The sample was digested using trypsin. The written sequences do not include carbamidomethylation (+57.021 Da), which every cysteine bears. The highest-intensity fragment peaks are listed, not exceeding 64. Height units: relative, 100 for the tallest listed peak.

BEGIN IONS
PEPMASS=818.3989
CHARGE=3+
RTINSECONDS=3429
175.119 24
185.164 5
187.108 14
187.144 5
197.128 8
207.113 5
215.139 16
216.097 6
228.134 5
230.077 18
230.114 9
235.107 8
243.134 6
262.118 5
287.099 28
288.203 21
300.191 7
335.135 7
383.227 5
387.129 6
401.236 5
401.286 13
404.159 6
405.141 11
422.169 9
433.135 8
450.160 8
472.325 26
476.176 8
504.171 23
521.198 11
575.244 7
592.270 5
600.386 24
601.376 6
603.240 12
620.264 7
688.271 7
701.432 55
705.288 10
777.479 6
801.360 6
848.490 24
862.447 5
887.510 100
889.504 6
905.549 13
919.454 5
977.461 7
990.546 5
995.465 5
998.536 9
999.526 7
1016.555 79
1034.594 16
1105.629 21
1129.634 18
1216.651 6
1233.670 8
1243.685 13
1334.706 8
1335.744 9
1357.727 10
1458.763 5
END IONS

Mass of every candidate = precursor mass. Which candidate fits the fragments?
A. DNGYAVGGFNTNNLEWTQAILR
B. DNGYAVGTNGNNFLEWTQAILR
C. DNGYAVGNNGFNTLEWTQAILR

A fits best. In terms of matched b and y ions, the counts are 17 for A, 14 for B and 14 for C.

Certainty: confident, 99%
Fragment annotation: 175.119 y1 | 288.203 y2 | 401.286 y3 | 472.325 y4 | 600.386 y5 | 701.432 y6 | 887.510 y7 | 1016.555 y8 | 1129.634 y9 | 1243.685 y10 | 1357.727 y11 | 1458.763 y12 | 230.077 b2 | 287.099 b3 | 450.160 b4 | 521.198 b5 | 620.264 b6 | 998.536 y8-H2O | 999.526 y8-NH3 | 433.135 b4-NH3 | 504.171 b5-NH3 | 603.240 b6-NH3 | 422.169 a4 | 592.270 a6 | 207.113 int. YA-CO | 215.139 int. LE-CO | 216.097 int. NT | 228.134 int. NL | 230.114 int. TQ | 235.107 int. YA | 243.134 int. LE | 262.118 int. FN | 335.135 int. NGY